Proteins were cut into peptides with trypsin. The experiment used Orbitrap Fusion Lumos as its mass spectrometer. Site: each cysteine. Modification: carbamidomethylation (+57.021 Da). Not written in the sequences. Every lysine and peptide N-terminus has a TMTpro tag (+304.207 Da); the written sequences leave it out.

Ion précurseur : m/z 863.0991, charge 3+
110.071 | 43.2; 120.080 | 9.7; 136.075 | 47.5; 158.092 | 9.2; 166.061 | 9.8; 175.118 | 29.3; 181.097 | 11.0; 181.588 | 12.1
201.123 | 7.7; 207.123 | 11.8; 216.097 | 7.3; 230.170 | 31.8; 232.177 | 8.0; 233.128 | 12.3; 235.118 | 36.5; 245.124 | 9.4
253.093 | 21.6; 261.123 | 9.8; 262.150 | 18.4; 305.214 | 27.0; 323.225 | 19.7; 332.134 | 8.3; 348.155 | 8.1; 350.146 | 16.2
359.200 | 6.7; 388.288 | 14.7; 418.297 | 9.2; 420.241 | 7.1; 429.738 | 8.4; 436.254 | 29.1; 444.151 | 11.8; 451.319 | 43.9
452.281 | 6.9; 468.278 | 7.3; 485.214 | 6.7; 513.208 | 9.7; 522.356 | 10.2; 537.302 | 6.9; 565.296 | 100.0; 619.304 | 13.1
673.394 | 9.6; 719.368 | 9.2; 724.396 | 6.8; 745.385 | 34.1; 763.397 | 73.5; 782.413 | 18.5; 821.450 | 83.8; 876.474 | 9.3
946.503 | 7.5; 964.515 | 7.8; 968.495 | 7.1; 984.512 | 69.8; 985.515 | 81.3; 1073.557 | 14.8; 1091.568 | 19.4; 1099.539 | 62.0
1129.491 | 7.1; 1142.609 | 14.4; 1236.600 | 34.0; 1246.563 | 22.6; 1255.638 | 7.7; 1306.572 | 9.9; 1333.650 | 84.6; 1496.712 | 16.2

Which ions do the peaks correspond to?
175.118,y1 +R
262.150,y2 +S
724.396,y6
821.450,y7 +P
984.512,y8 +Y
1099.539,y9 +D
1236.600,y10 +H
1333.650,y11 +P
1496.712,y12 +Y
436.254,b1 +M
565.296,b2 +E
763.397,b4 +PT
876.474,b5 +L
1091.568,b7 +SQ
158.092,y1-NH3
245.124,y2-NH3
745.385,b4-H2O
1073.557,b7-H2O
537.302,a2
201.123,int(LS)
207.123,int(PH-CO)
216.097,int(SQ)
233.128,int(YP-CO)
235.118,int(PH)
253.093,int(HD)
261.123,int(YP)
348.155,int(PYS)
350.146,int(PHD)
513.208,int(YPHD)
110.071,H immonium
136.075,Y immonium
305.214,cleaved tag
985.515,y8 13C

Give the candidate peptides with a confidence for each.
MEPTLSQYPHDYPYSLVSR
Match confidence: 99%

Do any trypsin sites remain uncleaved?
Zero.